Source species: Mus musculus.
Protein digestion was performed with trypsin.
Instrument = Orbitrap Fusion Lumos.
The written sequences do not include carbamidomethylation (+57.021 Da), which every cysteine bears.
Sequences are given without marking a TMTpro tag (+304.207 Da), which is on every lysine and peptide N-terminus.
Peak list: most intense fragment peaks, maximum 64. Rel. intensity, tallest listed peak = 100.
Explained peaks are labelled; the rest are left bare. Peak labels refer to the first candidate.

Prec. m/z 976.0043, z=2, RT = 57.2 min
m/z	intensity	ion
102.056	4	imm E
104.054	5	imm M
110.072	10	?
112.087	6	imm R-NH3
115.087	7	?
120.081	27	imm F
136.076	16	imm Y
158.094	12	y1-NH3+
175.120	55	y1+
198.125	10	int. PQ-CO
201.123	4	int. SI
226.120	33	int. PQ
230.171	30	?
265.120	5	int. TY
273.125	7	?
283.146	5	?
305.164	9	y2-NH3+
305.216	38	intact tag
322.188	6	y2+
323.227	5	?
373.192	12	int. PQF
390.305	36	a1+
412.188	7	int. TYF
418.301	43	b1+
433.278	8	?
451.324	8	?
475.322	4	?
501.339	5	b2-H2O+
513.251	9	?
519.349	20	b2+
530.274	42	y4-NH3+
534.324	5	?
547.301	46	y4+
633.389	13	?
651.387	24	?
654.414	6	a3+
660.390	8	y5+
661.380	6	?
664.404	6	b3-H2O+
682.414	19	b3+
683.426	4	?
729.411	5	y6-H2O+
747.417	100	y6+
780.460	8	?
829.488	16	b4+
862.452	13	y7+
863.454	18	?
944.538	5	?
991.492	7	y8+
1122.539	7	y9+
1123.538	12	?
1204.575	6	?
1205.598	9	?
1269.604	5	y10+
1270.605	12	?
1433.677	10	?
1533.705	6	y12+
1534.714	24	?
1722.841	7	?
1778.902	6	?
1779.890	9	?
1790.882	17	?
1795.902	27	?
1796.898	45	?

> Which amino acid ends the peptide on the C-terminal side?
Arginine, symbol R.

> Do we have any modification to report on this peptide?
No reportable modification.

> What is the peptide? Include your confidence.
ITYFMEDSIPQFR (confident, 99%)

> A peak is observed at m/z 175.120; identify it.
The signal at m/z 175.120 corresponds to y1+, namely the last residue (R), charge 1+.

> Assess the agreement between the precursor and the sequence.
The expected m/z is 976.0014, making the error +3.0 ppm.

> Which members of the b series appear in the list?
b1, b2, b3 and b4.

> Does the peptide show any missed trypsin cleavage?
None.